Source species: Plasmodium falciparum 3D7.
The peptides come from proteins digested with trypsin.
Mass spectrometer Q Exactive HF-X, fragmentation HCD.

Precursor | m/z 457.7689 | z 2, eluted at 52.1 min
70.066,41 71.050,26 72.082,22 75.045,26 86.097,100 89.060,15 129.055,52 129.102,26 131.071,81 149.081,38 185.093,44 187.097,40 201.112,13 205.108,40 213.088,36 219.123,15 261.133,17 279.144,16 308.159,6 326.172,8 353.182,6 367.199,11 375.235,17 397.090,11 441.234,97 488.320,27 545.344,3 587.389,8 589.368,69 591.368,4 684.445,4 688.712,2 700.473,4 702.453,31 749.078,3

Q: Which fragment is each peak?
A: 375.235 is y3, 488.320 is y4, 589.368 is y5, 702.453 is y6, 213.088 is b2, 326.172 is b3, 684.445 is y6-H2O, 308.159 is b3-H2O, 185.093 is a2, 70.066 is immonium P, 72.082 is immonium V, 86.097 is immonium L/I

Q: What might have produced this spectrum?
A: {"DPLTITVR": 0.98}

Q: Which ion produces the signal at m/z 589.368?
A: At m/z 589.368 the ion is y5, which denotes the last 5 residues (TITVR), charge 1+.

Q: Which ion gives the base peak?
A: m/z 86.097, ion immonium L/I, the immonium ion of leucine or isoleucine.

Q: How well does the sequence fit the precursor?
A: The m/z should be 457.7689 in theory, so the error is 0.0 ppm.